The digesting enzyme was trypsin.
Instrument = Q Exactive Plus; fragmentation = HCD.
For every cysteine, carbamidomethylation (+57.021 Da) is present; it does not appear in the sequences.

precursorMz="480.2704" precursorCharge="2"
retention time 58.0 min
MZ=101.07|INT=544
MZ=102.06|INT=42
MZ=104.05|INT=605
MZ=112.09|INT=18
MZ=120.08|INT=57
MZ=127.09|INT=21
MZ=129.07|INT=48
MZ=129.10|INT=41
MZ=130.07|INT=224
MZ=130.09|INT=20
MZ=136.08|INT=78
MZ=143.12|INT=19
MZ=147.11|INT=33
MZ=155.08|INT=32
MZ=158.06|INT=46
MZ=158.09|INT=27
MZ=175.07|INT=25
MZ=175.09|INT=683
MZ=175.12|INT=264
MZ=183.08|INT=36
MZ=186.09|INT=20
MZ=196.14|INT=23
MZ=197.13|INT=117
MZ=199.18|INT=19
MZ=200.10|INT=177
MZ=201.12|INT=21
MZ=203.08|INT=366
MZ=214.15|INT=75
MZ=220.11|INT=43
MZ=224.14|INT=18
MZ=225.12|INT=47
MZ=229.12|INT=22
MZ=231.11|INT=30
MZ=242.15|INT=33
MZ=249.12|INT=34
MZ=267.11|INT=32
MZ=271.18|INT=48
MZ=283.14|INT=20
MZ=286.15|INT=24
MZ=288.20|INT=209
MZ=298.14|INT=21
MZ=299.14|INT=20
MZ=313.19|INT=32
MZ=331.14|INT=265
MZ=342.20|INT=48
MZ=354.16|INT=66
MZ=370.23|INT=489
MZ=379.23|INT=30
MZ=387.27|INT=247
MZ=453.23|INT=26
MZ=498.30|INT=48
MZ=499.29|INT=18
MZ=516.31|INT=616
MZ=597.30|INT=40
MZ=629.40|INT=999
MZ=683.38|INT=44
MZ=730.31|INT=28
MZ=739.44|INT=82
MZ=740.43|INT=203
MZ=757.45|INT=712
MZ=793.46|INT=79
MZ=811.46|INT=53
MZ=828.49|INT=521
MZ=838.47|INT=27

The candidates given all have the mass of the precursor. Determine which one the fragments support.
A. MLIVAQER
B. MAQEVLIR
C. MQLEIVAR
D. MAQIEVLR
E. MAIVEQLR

The peptide is MAQIEVLR (D). Tally of matched b and y ions: 2 for A, 8 for B, 2 for C, 10 for D and 6 for E.

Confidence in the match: almost certain, 99%
Assignments: imm Q 101.07, imm E 102.06, imm M 104.05, imm R-NH3 112.09, y1-NH3 158.09, a2 175.09, y1 175.12, int(AQ) 200.10, int(EV-CO) 201.12, b2 203.08, int(QI-CO) 214.15, int(EV) 229.12, int(QI) 242.15, y2-NH3 271.18, y2 288.20, int(AQI) 313.19, b3 331.14, y6-H2O++ 370.23, y6++ 379.23, y3 387.27, y4-H2O 498.30, y4 516.31, y5 629.40, y6-H2O 739.44, y6-NH3 740.43, y6 757.45, y7-NH3 811.46, y7 828.49